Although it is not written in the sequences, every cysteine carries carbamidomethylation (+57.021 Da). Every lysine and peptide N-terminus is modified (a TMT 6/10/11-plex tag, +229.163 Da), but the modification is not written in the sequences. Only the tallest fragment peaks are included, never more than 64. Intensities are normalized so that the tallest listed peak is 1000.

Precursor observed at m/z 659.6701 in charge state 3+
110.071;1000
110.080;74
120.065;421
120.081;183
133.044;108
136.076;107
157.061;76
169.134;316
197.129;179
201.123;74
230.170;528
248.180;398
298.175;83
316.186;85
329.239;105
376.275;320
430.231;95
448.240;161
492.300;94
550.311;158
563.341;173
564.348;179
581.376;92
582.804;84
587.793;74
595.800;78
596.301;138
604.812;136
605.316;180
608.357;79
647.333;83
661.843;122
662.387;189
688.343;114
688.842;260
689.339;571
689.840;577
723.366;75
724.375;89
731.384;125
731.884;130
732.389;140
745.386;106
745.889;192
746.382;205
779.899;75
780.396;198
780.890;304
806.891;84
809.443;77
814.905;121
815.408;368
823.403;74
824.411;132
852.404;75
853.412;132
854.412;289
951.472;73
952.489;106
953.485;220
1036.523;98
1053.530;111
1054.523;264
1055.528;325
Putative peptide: VYACEVTHQGLSSPVT
Probability correct: 80%
Measured neutral mass: 1975.988 Da
Explained peaks:
110.071;1000 (imm. H)
110.080;74 (?)
120.065;421 (y1)
120.081;183 (?)
133.044;108 (imm. C(cam))
136.076;107 (imm. Y)
157.061;76 (?)
169.134;316 (?)
197.129;179 (?)
201.123;74 (y2-H2O)
230.170;528 (whole tag)
248.180;398 (?)
298.175;83 (y3-H2O)
316.186;85 (y3)
329.239;105 (b1)
376.275;320 (?)
430.231;95 (?)
448.240;161 (?)
492.300;94 (b2)
550.311;158 (?)
563.341;173 (b3)
564.348;179 (?)
581.376;92 (?)
582.804;84 (?)
587.793;74 (?)
595.800;78 (?)
596.301;138 (?)
604.812;136 (?)
605.316;180 (?)
608.357;79 (?)
647.333;83 (?)
661.843;122 (?)
662.387;189 (?)
688.343;114 (?)
688.842;260 (?)
689.339;571 (?)
689.840;577 (?)
723.366;75 (b4)
724.375;89 (?)
731.384;125 (?)
731.884;130 (?)
732.389;140 (?)
745.386;106 (?)
745.889;192 (?)
746.382;205 (?)
779.899;75 (?)
780.396;198 (?)
780.890;304 (?)
806.891;84 (?)
809.443;77 (?)
814.905;121 (?)
815.408;368 (?)
823.403;74 (?)
824.411;132 (a5)
852.404;75 (b5)
853.412;132 (?)
854.412;289 (?)
951.472;73 (b6)
952.489;106 (?)
953.485;220 (?)
1036.523;98 (?)
1053.530;111 (?)
1054.523;264 (?)
1055.528;325 (?)

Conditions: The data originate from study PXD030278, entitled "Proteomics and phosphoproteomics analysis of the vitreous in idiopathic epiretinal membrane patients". The sample was taken from Homo sapiens. The sample: material: vitreous humor. The proteins had been digested by trypsin. How were the spectra acquired? On Orbitrap Exploris 480, using HCD.